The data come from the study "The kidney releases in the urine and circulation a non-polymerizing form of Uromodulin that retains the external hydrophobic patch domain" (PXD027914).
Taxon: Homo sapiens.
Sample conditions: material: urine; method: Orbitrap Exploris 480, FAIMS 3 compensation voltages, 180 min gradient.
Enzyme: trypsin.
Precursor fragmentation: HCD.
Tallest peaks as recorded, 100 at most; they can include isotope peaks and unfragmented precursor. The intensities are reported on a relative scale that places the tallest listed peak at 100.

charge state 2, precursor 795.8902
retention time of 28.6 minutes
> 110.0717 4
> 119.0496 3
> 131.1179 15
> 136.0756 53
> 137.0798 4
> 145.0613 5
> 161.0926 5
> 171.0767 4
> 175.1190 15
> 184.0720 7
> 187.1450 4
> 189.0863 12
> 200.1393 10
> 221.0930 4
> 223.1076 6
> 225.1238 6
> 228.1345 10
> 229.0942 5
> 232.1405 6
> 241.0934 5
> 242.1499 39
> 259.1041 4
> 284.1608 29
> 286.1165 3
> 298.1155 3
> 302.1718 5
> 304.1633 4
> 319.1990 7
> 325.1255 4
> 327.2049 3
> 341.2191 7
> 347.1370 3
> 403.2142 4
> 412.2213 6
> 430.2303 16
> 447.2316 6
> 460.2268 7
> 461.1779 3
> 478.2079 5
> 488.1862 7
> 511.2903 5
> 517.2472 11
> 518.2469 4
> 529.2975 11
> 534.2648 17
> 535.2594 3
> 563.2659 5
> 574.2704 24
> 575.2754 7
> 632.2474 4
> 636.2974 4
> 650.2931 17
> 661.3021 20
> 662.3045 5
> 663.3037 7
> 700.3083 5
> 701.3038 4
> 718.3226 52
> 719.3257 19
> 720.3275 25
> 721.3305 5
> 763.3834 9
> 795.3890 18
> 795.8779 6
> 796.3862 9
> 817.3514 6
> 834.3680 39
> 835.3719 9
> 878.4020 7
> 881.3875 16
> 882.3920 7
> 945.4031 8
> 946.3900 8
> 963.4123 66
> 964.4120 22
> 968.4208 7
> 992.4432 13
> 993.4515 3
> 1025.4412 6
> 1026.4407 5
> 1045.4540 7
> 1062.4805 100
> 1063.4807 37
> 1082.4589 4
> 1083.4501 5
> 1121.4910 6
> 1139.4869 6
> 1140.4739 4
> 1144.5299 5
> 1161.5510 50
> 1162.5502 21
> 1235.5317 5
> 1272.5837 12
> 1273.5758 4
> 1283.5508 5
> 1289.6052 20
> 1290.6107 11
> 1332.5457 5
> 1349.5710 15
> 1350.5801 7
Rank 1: STIQVVENGESSQGR
Match confidence: 99%
Next best: none
Chemical formula: C63H107N21O27
Calculated monoisotopic mass: 1589.7645 Da
Mass error: +0.8 ppm
Explained intensity: 55%
Protein: Uromodulin (UMOD, P07911)
Species: Homo sapiens
Order not fixed by the main ion series: S1-T2, S12-Q13
Interpreted peaks:
1062.4805 y10
963.4123 y9
1161.5510 y11
242.1499 int. IQ
834.3680 y8
1063.4807 y10 M+1
284.1608 b3-H2O
720.3275 y7
964.4120 y9 M+1
1162.5502 y11 M+1
1289.6052 y12
534.2648 y5
430.2303 b4
175.1190 y1
189.0863 b2
1272.5837 y12-NH3
529.2975 b5
1290.6107 y12 M+1
200.1393 int. QV-CO
228.1345 int. QV
835.3719 y8 M+1
945.4031 y9-H2O
946.3900 y9-NH3
1045.4540 y10-NH3
341.2191 int. IQV
663.3037 y6
447.2316 y4
232.1405 y2
412.2213 b4-H2O
817.3514 y8-NH3
511.2903 b5-H2O
721.3305 y7 M+1
302.1718 b3
161.0926 a2
636.2974 y12-H2O²⁺
171.0767 b2-H2O
327.2049 int. QVV